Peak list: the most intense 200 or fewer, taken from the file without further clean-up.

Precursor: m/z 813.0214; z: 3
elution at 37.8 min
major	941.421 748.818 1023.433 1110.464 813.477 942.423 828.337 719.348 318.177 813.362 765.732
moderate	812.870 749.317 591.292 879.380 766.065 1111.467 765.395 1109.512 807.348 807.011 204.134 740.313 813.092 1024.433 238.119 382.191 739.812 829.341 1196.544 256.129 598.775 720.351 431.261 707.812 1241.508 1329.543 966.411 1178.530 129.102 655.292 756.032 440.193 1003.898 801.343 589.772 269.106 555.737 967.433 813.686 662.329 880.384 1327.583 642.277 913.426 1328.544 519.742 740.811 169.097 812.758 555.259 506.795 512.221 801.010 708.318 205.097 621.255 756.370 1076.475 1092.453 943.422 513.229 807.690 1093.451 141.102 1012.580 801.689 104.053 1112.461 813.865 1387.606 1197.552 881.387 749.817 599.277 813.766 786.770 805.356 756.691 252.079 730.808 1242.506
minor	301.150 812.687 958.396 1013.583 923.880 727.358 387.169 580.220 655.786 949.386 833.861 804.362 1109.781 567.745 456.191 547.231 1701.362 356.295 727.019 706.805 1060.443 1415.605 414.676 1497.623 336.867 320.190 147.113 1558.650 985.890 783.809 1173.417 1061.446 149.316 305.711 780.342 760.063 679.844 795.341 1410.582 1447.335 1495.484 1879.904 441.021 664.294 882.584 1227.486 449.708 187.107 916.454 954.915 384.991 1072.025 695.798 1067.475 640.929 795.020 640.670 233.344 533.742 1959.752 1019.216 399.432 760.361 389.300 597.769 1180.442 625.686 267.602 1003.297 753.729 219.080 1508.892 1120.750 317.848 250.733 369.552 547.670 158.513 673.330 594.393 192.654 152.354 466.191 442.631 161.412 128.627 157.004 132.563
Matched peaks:
147.113 → y1
204.134 → y2
318.177 → y3
431.261 → y4
591.292 → y5
662.329 → y6
719.348 → y7
879.380 → y8
440.193 → y8++
966.411 → y9
1023.433 → y10
512.221 → y10++
1110.464 → y11
555.737 → y11++
1241.508 → y12
621.255 → y12++
1328.544 → y13
748.818 → y15++
805.356 → y16++
269.106 → b2
382.191 → b3
642.277 → b5
828.337 → b7
414.676 → b7++
941.421 → b8
519.742 → b9++
1109.512 → b10
555.259 → b10++
1196.544 → b11
598.775 → b11++
1327.583 → b12
664.294 → b12++
707.812 → b13++
923.880 → b18++
1003.898 → b19++
1060.443 → b20++
129.102 → y1-H2O
187.107 → y2-NH3
301.150 → y3-NH3
949.386 → y9-NH3
1092.453 → y11-H2O
739.812 → y15-H2O++
1178.530 → b11-H2O
589.772 → b11-H2O++
655.292 → b12-H2O++
913.426 → a8
807.011 → p-H2O+++
141.102 → PA-CO internal
169.097 → PA internal
219.080 → SM internal
238.119 → PAS-H2O internal
256.129 → PAS internal
387.169 → PASM internal
104.053 → immonium M
599.277 → b11++ M+1
708.318 → b13++ M+1
720.351 → y7 M+1
740.313 → y15-H2O++ M+1
740.811 → y15-H2O++ M+2
749.317 → y15++ M+1
749.817 → y15++ M+2
807.348 → p-H2O+++ M+1
829.341 → b7 M+1
880.384 → y8 M+1
881.387 → y8 M+2
942.423 → b8 M+1
943.422 → b8 M+2
1024.433 → y10 M+1
1093.451 → y11-H2O M+1
1111.467 → y11 M+1
1112.461 → y11 M+2
1197.552 → b11 M+1
1242.506 → y12 M+1
1329.543 → y13 M+1
Sequences that fit:
1. MHLMEGELPASMSGSC(+57.02)GAC(+57.02)INGK 0.99
PTMs: carbamidomethylation on C16 and carbamidomethylation on C19; Elemental formula: C97H161N29O34S5; Monoisotopic mass: 2436.0364 Da; Error: +2.4 ppm; Backbone bonds with an ion: 19 of 22; Neutral mass: 2436.042 Da; Order not fixed by the main ion series: M1-H2, M4-E5, G6-E7

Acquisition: Fragmented using HCD. These are synthetic peptides, not a digest.